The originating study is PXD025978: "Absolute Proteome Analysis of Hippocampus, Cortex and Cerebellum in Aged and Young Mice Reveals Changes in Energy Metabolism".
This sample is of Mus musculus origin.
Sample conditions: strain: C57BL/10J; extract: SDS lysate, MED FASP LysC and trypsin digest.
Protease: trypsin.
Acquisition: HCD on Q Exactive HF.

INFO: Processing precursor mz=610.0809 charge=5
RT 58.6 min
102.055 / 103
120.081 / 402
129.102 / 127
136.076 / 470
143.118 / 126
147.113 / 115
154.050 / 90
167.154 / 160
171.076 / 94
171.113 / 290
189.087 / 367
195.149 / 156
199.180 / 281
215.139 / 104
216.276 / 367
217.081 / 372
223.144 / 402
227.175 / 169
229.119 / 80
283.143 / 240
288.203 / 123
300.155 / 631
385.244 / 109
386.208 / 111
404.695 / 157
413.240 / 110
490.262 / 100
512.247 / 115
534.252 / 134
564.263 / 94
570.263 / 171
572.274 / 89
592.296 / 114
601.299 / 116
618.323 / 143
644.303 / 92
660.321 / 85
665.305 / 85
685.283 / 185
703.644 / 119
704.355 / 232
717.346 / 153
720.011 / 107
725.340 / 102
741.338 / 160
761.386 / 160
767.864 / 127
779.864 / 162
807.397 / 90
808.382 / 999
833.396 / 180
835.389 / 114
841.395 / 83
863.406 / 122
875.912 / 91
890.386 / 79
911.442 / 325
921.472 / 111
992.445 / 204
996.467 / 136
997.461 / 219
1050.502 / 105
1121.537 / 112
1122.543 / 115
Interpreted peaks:
147.113 → y1+ +K
570.263 → y6+
685.283 → y7+ +N[Deamidated]
779.864 → y15++
129.102 → y1-H2O+
564.263 → y11-H2O++
835.389 → y16-NH3++
841.395 → b8-H2O+
102.055 → Imm-E
120.081 → Imm-F
136.076 → Imm-Y
Peptide: GSYLTHEASGLDEQGEAREAFLN[Deamidated]GGDGHK
Match confidence: low
Other contenders: -
Precursor neutral mass: 3045.368 Da